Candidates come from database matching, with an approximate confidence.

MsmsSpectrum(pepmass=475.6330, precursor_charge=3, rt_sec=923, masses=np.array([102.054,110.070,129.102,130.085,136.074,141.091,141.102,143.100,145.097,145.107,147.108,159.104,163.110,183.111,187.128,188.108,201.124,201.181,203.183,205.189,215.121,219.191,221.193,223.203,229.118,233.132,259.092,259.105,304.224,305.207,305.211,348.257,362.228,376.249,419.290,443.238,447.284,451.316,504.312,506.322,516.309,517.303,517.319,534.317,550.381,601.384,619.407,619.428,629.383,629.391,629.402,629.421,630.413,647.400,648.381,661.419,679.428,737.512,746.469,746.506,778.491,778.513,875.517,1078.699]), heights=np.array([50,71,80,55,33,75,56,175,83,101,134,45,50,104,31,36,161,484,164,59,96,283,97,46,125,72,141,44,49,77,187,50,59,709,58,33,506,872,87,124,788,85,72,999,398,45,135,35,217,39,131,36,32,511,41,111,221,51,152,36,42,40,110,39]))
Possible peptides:
  (+304.21)-AASIVEVK(+304.21) (99%)
PTMs: an iTRAQ 8-plex tag on the N-terminus and an iTRAQ 8-plex tag on K8 | Elemental formula: C50[13C]14H113N15[15N]2O18 | Intensity explained: 64% | Backbone bonds with an ion: 7 of 7 | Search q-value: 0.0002 | Neutral mass: 1423.877 Da | Stretches of unproven order: none
Marked peaks: 102.054: imm E, 183.111: internal SI-H2O, 201.124: internal SI, 229.118: internal VE, 305.211: tag ion, 348.257: a1, 376.249: b1, 419.290: a2, 447.284: b2, 451.316: y1, 506.322: a3, 516.309: b3-H2O, 534.317: b3, 550.381: y2, 619.407: a4, 629.391: b4-H2O, 647.400: b4, 661.419: y3-H2O, 679.428: y3, 746.469: b5, 778.491: y4, 875.517: b6

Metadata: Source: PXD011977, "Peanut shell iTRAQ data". Organism: Arachis hypogaea. Conditions of this sample: run type: fraction series; material: shell; extract: high-pH reversed-phase peptide fraction; itraq channels: mixed treatment conditions. The digesting enzyme was trypsin. Instrument used: TripleTOF 5600.